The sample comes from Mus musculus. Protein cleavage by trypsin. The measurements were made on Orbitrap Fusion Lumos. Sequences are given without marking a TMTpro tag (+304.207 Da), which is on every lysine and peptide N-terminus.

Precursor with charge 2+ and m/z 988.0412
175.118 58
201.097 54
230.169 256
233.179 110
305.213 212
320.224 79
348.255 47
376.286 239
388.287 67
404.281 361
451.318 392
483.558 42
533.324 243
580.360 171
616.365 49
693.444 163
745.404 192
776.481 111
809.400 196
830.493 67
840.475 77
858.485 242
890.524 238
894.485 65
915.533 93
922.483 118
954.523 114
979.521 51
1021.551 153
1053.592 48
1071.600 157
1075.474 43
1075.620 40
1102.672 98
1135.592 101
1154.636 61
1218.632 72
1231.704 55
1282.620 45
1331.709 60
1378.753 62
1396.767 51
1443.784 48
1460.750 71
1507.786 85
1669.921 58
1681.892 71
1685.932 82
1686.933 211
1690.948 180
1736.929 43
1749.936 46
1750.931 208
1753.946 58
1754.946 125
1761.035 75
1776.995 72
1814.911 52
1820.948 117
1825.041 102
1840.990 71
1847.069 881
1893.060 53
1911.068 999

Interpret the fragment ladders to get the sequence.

The 2+ precursor ion, m/z 988.0412, has neutral mass 1974.068 Da.

y ladder (C-terminus first), start = water + proton (19.018):
y1 451.318: +432.300 = K(+304.21)
y2 580.360: +129.042 = E
y3 693.444: +113.084 = L/I
y4 840.475: +147.031 = M(+15.99)
y5 954.523: +114.048 = N
y6 1053.592: +99.069 = V
Final y -> MH+: 921.48 = a gap, not read here

b-ion series, N-terminus onward, starting at 1.007 (a proton):
b1 404.281: +403.274 = V with the terminal +304.21
b2 533.324: +129.043 = E
b4 809.400: +276.076 = a gap, perhaps E + M(+15.99)
b5 922.483: +113.083 = L/I
b6 1021.551: +99.068 = V
b7 1135.592: +114.041 = N
b8 1282.620: +147.028 = M(+15.99)
MH+ minus water minus the last b ion: 674.44 = a gap, not read here

Reading, N- to C-terminus: VE[gap 276.076]LVNM(ox)LEK (unresolved stretches are given as masses). L is written for L/I.

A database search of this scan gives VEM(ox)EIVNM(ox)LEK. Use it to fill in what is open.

The gap of 276.076 is M(ox)E, calculated 276.078.
Peptide mass: 1974.066 Da (calculated).

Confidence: near certain
Explained peaks: 451.318 (y1); 404.281 (b1); 533.324 (b2); 858.485 (b5-64); 376.286 (a1); 890.524 (y5-64); 305.213 (whole tag); 809.400 (b4); 745.404 (b4-64); 580.360 (y2); 693.444 (y3); 1071.600 (b7-64); 1021.551 (b6); 922.483 (b5); 954.523 (y5); 776.481 (y4-64); 1135.592 (b7); 1102.672 (y7-64); 1507.786 (y10-64); 840.475 (y4); 1218.632 (b8-64); 1460.750 (b10-64); 894.485 (a5); 1378.753 (y9-64); 1331.709 (b9-64); 979.521 (prec-17^2); 1053.592 (y6); 1282.620 (b8)